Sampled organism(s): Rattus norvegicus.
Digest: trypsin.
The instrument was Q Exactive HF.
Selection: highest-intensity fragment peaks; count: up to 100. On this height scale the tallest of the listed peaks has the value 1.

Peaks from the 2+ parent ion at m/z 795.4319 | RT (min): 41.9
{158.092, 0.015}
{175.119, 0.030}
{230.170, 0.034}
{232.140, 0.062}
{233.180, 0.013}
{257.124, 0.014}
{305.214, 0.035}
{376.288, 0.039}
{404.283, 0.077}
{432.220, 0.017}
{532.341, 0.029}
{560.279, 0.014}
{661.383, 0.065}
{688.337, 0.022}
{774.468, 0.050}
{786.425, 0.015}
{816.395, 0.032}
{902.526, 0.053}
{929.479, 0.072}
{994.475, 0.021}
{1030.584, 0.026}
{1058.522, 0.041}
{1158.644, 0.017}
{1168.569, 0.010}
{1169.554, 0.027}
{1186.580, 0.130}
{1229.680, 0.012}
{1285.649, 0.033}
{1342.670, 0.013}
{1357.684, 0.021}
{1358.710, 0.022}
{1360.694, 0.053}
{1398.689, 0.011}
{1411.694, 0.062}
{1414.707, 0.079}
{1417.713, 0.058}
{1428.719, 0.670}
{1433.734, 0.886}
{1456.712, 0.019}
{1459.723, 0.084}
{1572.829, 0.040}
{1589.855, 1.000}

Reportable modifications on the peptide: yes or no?
Yes. Reportable: a TMTpro tag on the N-terminus.

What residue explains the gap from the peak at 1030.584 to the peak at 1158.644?
A difference of 128.060 is observed; it matches glutamine (Q), residue mass 128.059.

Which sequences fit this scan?
  (+304.21)-VQELQQQAEGR - near certain, 99%

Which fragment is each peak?
  158.092 y1-NH3
  175.119 y1
  232.140 y2
  305.214 intact tag
  376.288 a1
  404.283 b1
  432.220 y4
  532.341 b2
  560.279 y5
  661.383 b3
  688.337 y6
  774.468 b4
  786.425 p-H2O²⁺
  816.395 y7
  902.526 b5
  929.479 y8
  1030.584 b6
  1058.522 y9
  1158.644 b7
  1168.569 y10-H2O
  1169.554 y10-NH3
  1186.580 y10
  1229.680 b8
  1358.710 b9
  1589.855 p

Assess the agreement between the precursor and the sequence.
The calculated m/z is 795.4320, so the error is -0.1 ppm.

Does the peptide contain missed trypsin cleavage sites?
None.